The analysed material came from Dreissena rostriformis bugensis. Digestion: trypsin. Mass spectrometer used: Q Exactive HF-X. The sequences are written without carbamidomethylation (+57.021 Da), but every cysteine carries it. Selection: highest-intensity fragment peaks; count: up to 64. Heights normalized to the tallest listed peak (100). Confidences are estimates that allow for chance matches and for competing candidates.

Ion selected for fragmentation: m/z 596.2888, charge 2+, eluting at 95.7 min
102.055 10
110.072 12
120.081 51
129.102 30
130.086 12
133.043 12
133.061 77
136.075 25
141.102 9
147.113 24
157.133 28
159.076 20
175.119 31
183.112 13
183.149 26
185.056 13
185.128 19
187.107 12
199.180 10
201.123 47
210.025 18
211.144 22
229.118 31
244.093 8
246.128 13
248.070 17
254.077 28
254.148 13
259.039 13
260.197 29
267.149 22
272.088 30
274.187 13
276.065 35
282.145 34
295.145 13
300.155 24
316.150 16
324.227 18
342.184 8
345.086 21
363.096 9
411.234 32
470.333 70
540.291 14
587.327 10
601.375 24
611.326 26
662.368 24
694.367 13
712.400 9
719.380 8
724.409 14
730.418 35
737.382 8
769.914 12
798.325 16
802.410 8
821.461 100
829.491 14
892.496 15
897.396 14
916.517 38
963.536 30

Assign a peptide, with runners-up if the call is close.
DCSVEMPILK - 99%

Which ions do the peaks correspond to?
102.055 imm(E), 129.102 y1-H2O, 130.086 y1-NH3, 133.043 imm(C(cam)), 147.113 y1, 248.070 a2, 260.197 y2, 276.065 b2, 316.150 int(SVE), 324.227 int(PIL), 342.184 int(MPI), 345.086 b3-H2O, 363.096 b3, 470.333 y4, 601.375 y5, 712.400 y6-H2O, 730.418 y6, 829.491 y7, 916.517 y8

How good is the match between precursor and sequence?
The calculated m/z comes out at 596.2910, for an error of -3.8 ppm.

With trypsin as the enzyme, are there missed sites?
No missed sites.

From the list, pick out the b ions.
b2 and b3.